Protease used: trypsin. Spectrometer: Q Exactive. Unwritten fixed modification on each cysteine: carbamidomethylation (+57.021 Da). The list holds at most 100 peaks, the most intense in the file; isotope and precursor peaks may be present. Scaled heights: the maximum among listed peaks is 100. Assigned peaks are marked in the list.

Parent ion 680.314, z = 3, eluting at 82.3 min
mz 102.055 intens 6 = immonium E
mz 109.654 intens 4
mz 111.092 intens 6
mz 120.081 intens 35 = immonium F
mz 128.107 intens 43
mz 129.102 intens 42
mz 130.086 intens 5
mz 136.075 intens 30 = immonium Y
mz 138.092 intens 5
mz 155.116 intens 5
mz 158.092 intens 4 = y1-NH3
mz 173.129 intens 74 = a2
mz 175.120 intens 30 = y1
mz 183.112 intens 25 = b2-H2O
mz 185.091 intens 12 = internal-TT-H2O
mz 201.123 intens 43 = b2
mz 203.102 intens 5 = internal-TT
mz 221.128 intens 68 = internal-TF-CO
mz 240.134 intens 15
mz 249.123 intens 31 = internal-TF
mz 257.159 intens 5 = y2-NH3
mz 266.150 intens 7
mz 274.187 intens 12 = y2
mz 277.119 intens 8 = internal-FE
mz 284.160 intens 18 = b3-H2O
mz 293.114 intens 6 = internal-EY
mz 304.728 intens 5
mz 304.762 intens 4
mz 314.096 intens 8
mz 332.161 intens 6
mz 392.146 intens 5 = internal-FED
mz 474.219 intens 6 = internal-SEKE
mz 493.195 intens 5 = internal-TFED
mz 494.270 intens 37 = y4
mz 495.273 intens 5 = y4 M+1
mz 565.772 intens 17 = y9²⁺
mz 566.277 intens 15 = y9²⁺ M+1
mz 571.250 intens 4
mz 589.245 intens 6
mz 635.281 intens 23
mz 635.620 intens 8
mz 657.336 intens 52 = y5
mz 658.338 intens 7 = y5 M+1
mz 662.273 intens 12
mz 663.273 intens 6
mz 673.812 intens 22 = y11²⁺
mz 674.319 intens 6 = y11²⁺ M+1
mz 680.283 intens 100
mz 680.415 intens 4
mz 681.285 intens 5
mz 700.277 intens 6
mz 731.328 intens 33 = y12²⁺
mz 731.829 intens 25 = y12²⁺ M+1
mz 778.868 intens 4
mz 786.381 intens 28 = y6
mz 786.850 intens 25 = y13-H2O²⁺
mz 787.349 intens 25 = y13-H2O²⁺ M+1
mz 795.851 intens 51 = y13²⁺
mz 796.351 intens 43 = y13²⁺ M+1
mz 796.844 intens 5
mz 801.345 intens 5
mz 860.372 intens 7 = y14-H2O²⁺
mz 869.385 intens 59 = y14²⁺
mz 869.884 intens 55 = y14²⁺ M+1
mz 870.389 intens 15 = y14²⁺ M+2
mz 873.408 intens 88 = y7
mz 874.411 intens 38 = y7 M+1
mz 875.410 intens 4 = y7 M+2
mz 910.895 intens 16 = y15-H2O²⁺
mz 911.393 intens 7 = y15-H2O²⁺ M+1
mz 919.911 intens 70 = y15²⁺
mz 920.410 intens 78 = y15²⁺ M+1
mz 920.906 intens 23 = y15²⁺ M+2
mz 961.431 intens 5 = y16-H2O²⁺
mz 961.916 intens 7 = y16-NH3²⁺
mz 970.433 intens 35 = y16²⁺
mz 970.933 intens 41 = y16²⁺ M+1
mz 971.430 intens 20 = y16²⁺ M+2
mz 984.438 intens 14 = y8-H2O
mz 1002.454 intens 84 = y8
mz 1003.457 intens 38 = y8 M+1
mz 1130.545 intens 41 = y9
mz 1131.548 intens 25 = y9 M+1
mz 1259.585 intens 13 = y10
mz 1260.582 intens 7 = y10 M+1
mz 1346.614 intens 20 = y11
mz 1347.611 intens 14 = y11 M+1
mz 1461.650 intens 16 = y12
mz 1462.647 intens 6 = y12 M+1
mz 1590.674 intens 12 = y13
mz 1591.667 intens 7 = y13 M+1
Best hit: VTTFEDSEKESEYGYVR - secure, 99%
PTMs: none
Elemental formula: C89H131N21O34
Calculated mass: 2037.9167 Da
Matched intensity: 83%
Backbone bonds with an ion: 15 of 16
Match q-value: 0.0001
Observed mass: 2037.920 Da